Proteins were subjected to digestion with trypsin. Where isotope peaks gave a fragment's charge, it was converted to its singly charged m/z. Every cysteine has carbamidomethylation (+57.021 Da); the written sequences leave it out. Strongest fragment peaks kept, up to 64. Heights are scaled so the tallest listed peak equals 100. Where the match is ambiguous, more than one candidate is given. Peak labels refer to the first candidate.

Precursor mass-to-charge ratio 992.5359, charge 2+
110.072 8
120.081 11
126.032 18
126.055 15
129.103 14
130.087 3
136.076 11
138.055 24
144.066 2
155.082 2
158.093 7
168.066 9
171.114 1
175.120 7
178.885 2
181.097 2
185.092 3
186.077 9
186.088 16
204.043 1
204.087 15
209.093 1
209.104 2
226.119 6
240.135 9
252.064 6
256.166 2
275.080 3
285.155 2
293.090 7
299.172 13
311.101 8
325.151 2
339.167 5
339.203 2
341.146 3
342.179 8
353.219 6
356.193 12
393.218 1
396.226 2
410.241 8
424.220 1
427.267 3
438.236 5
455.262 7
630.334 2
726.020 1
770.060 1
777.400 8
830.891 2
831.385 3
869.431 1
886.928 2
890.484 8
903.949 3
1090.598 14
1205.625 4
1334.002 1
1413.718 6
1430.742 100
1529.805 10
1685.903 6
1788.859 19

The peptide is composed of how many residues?
A total of 18 residues.

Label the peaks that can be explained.
120.081 [immonium F], 158.093 [a2], 171.114 [int IG], 175.120 [y1], 186.088 [b2], 226.119 [int PQ], 256.166 [int GVV], 299.172 [b3], 339.167 [b4-NH3], 341.146 [int PQD], 342.179 [int NNI], 353.219 [int GVVP], 356.193 [b4], 427.267 [a5], 438.236 [b5-NH3], 455.262 [b5], 630.334 [y5], 777.400 [y6], 890.484 [y7], 1090.598 [y9], 1205.625 [y10], 1413.718 [y12-NH3], 1430.742 [y12], 1529.805 [y13], 1685.903 [y15]

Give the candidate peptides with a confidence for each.
NAIGVVPQDTVLFNNNIR, 99%

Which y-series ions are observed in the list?
y1, y5, y6, y7, y9, y10, y12, y13 and y15.

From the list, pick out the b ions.
b2, b3, b4 and b5.

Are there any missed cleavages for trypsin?
No missed cleavages.